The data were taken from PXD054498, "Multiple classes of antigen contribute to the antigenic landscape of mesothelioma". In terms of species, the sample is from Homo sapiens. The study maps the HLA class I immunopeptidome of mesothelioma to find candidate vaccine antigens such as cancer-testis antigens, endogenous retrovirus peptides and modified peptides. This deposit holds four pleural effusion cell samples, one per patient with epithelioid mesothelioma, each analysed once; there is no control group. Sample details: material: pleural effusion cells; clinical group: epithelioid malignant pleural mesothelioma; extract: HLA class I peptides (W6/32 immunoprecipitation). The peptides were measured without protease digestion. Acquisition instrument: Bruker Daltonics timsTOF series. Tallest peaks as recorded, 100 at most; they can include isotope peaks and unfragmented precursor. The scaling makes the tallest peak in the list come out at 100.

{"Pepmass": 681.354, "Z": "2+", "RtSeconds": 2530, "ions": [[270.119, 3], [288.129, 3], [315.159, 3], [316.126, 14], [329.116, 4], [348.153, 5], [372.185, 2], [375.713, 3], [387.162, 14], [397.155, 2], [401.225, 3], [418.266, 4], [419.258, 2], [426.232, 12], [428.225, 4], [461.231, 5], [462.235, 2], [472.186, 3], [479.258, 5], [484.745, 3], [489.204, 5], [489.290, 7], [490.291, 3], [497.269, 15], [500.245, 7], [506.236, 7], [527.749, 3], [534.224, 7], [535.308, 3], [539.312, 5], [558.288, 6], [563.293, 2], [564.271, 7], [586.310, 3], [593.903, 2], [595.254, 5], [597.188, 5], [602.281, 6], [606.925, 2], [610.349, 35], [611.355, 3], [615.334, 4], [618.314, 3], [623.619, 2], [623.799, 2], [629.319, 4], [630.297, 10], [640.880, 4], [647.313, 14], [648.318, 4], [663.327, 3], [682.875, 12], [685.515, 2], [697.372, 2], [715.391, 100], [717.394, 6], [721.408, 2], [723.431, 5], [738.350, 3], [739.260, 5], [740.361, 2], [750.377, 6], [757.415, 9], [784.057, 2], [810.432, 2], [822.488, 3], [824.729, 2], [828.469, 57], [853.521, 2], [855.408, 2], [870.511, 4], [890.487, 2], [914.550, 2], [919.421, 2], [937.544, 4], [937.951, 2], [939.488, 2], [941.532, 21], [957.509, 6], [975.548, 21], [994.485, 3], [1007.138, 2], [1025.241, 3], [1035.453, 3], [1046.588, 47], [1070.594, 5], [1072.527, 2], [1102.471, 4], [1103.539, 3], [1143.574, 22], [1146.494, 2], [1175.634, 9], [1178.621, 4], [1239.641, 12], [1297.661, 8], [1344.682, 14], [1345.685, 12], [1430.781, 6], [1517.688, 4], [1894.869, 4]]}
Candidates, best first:
  WEAFLPEAKAIS [99%]
Modified residues: none
Elemental formula: C65H96N14O18
Calculated monoisotopic mass: 1360.7027 Da
Explained intensity: 61%
Bond coverage: 9 of 11
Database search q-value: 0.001
Organism: Homo sapiens
Observed mass: 1360.693 Da
Order not shown by the fragments: P6-E7, I11-S12
Explained peaks:
418.266 → y4
489.290 → y5
715.391 → y7
828.469 → y8
975.548 → y9
1046.588 → y10
1175.634 → y11
316.126 → b2
387.162 → b3
534.224 → b4
647.313 → b5
1072.527 → b9
1143.574 → b10
401.225 → y4-NH3
697.372 → y7-H2O
810.432 → y8-H2O
957.509 → y9-H2O
479.258 → y9-H2O++
629.319 → b5-H2O
855.408 → b7-H2O
527.749 → b9-H2O++
563.293 → b10-H2O++
1239.641 → b11-NH3
288.129 → a2
506.236 → a4
348.153 → int EAF
426.232 → int PEAK
461.231 → int EAFL
497.269 → int PEAKA
610.349 → int PEAKAI
462.235 → int EAFL isotope
490.291 → y5 isotope
611.355 → int PEAKAI isotope
648.318 → b5 isotope